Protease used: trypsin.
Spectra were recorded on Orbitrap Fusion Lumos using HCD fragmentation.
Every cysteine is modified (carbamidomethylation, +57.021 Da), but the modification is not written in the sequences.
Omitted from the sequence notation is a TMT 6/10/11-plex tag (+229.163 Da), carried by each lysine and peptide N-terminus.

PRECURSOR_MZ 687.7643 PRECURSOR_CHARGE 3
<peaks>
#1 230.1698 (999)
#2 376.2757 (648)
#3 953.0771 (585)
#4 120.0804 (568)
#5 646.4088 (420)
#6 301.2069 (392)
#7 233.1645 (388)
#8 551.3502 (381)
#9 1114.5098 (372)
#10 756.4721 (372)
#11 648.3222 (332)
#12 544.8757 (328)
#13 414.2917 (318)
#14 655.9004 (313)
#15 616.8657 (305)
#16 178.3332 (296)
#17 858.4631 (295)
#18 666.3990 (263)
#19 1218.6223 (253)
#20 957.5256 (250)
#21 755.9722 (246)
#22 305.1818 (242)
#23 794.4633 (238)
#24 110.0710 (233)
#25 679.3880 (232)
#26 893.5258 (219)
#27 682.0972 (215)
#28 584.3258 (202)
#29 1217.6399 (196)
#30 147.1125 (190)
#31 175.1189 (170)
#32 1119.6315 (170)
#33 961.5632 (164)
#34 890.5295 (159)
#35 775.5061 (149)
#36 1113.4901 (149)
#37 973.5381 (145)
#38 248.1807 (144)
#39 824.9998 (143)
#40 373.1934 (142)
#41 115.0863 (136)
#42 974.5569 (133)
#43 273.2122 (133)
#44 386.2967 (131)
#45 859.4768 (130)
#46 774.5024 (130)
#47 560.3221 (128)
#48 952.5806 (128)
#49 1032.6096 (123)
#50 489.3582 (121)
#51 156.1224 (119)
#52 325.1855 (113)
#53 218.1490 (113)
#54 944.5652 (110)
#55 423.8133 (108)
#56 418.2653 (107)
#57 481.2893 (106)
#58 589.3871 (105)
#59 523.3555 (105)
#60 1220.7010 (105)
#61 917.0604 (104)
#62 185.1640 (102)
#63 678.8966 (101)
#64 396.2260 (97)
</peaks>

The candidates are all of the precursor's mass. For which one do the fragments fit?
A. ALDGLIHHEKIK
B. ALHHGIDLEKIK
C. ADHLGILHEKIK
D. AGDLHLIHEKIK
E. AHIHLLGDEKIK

Choose B, ALHHGIDLEKIK. Matches (b and y ions) = 5 for A, 9 for B, 4 for C, 4 for D and 6 for E.

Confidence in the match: 99%
Fragment assignments: 110.0710 imm. H, 230.1698 cleaved tag, 273.2122 a(1), 301.2069 b(1), 376.2757 y(1), 386.2967 a(2), 414.2917 b(2), 423.8133 y(3)++, 489.3582 y(2), 523.3555 a(3), 544.8757 y(5)++, 551.3502 b(3), 755.9722 y(9)++, 756.4721 y(9)++ iso1, 973.5381 b(7)